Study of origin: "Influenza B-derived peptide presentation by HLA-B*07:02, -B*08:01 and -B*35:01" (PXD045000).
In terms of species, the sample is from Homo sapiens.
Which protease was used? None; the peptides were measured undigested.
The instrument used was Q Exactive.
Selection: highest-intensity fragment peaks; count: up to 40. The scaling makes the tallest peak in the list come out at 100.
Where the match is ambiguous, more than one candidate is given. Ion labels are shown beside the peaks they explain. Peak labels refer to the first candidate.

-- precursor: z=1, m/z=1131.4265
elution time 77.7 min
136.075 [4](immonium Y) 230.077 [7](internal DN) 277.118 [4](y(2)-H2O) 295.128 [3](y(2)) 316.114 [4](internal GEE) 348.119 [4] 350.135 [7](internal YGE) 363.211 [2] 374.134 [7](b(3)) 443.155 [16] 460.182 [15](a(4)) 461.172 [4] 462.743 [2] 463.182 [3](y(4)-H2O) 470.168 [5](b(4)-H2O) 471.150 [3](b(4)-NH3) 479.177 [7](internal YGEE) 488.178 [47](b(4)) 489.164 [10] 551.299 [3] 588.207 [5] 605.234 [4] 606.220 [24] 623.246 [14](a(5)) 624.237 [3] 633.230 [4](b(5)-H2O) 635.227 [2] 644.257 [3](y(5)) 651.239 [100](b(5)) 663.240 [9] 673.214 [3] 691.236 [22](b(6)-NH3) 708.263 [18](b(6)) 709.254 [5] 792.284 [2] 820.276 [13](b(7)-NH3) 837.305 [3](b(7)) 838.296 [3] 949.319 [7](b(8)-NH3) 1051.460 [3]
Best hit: [Gln->pyro-Glu]-QFDNYGEEF (secure)
Chemical formula: C52H62N10O19
Monoisotopic mass: 1130.4193 Da
Share of listed intensity explained: 75%
Cleavages seen: 5 of 8
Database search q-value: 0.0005
Taxon: Homo sapiens